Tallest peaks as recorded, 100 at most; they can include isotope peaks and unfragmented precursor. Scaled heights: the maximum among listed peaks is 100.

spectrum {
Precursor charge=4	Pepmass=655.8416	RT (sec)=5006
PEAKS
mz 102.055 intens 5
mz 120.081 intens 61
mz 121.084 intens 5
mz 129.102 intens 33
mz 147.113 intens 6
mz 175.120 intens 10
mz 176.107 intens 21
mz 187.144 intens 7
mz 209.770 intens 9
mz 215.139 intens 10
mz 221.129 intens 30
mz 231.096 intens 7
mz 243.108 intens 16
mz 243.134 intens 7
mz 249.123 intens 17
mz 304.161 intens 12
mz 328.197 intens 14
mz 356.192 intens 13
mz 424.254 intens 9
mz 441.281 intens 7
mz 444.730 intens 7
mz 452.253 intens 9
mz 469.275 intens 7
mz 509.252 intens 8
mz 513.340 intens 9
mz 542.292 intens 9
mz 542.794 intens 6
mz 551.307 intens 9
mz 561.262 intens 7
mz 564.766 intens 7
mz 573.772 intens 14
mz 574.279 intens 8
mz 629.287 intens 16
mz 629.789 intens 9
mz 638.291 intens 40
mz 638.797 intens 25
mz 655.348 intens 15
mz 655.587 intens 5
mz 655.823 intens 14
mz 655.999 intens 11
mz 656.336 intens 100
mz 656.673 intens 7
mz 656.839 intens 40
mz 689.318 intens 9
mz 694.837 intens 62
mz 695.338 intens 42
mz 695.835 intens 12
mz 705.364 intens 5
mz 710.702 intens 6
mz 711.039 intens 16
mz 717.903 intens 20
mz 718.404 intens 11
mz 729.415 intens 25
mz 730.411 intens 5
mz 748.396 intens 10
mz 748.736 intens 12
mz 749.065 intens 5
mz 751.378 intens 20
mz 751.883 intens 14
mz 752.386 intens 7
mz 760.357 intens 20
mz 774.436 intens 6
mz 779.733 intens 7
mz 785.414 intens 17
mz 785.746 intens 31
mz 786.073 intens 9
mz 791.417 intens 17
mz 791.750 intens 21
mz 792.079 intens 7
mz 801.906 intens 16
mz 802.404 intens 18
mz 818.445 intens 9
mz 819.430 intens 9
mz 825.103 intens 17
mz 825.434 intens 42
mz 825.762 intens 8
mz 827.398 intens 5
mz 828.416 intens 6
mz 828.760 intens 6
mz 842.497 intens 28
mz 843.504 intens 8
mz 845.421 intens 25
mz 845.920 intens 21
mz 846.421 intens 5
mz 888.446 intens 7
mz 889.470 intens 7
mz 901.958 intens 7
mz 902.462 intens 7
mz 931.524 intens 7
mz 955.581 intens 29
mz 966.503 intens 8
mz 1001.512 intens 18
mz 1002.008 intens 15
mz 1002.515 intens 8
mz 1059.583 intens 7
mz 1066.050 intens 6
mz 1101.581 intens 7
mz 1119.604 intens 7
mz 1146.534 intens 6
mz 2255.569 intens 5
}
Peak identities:
imm. E 102.055
imm. F 120.081
imm. F isotope 121.084
y1 175.120
int TI-CO 187.144
int TI 215.139
a2 221.129
int TE 231.096
int EL 243.134
b2 249.123
y2 304.161
int KAQ 328.197
int LKAQ 441.281
y7(2+) 444.730
y8(2+) 509.252
b10-H2O(2+) 551.307
y4 561.262
y9-H2O(2+) 564.766
y9(2+) 573.772
y10-H2O(2+) 629.287
y10-H2O(2+) isotope 629.789
y10(2+) 638.291
y10(2+) isotope 638.797
y5 689.318
y11(2+) 694.837
y11(2+) isotope 695.338
y11(2+) 2nd isotope 695.835
y18(3+) 710.702
y19(3+) 748.396
y19(3+) isotope 748.736
y19(3+) 2nd isotope 749.065
y12(2+) 751.378
y12(2+) isotope 751.883
y12(2+) 2nd isotope 752.386
y6 760.357
y20(3+) 791.417
y20(3+) isotope 791.750
y20(3+) 2nd isotope 792.079
y13(2+) 801.906
y13(2+) isotope 802.404
b7 818.445
y21(3+) 825.103
y21(3+) isotope 825.434
y21(3+) 2nd isotope 825.762
y14(2+) 845.421
y14(2+) isotope 845.920
y14(2+) 2nd isotope 846.421
y7 888.446
y15(2+) 901.958
y15(2+) isotope 902.462
b8 931.524
b17(2+) 966.503
y17(2+) 1001.512
y17(2+) isotope 1002.008
y17(2+) 2nd isotope 1002.515
b10-H2O 1101.581
b10 1119.604
y9 1146.534
Ranked matches:
- FTELKAQLSTILEEEKAQQEER (high, 99%)
Modified residues: none | Elemental formula: C113H186N30O41 | Mass error: -0.7 ppm | Cleavages seen: 19 of 21 | Taxon: Homo sapiens | Observed mass: 2619.337 Da

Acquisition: The specimen is from Homo sapiens. Sample details: material: cultured breast cancer cells. Protein cleavage by trypsin. The method of fragmentation was HCD.